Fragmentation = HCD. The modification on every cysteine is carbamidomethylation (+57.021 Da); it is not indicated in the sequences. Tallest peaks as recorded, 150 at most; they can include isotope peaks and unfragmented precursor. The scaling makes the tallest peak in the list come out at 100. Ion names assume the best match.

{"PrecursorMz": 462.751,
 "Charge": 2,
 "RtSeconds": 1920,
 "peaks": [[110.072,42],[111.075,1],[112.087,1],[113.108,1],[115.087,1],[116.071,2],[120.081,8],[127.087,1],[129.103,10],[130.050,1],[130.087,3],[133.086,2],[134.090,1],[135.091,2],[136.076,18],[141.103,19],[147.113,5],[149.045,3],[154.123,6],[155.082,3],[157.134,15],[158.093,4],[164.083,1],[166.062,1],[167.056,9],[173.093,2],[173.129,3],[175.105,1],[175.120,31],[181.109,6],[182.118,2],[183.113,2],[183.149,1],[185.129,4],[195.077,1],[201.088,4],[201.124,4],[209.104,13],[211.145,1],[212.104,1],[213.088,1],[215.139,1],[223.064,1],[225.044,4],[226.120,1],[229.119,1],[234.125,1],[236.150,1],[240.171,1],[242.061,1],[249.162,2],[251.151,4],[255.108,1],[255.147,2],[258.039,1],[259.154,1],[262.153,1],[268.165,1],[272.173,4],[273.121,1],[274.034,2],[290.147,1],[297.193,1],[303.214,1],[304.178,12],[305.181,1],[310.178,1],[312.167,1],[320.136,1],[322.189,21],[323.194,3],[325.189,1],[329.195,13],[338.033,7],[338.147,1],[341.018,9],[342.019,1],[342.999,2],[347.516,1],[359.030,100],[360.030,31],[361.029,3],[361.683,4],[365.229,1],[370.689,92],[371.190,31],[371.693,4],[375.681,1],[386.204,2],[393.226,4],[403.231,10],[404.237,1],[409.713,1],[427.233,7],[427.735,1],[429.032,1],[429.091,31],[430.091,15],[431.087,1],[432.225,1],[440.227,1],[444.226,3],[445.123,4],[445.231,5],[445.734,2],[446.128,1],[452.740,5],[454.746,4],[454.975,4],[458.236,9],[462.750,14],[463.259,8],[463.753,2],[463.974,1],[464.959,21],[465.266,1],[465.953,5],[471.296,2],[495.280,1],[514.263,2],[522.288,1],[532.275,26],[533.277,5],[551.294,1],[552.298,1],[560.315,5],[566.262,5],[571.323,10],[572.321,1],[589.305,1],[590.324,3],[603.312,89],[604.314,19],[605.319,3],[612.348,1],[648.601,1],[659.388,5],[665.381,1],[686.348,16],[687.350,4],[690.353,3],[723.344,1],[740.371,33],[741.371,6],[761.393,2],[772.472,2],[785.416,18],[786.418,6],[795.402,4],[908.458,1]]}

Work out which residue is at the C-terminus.
The residue is arginine (R).

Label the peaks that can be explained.
y6 2+	370.69
y5	603.31
immonium H	110.07
y6	740.37
y6 2+ isotope	371.19
y1	175.12
y4	532.28
b3	322.19
y5 isotope	604.31
a2	157.13
precursor 2+	462.75
int. HA	209.10
b3-H2O	304.18
y3	403.23
y7 2+	427.23
y6 isotope	741.37
int. HA-CO	181.11
y4 isotope	533.28
int. LD-CO	201.12
int. AE	201.09
b4	393.23
y1-NH3	158.09
y6-H2O 2+	361.68
int. LH	251.15
b2	185.13
y6 2+ 2nd isotope	371.69
y5 2nd isotope	605.32
b3 isotope	323.19
y4-H2O	514.26
y3-NH3	386.20
int. AE-CO	173.09
y2-NH3	273.12
int. HAE-H2O	320.14
y3 isotope	404.24
int. LD	229.12
int. HAE	338.15
immonium H isotope	111.08
immonium R-NH3	112.09
b3-H2O isotope	305.18
y2	290.15
y6-NH3	723.34
a4	365.23
y7 2+ isotope	427.74

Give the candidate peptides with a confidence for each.
ALHAELDR (0.99)

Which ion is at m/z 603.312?
The ion y5 accounts for m/z 603.312: the last 5 residues (AELDR), charge 1+.

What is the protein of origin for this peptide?
DCC-interacting protein 13-alpha (APPL1, Q9UKG1), residues 626 to 633.

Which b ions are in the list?
b2, b3 and b4.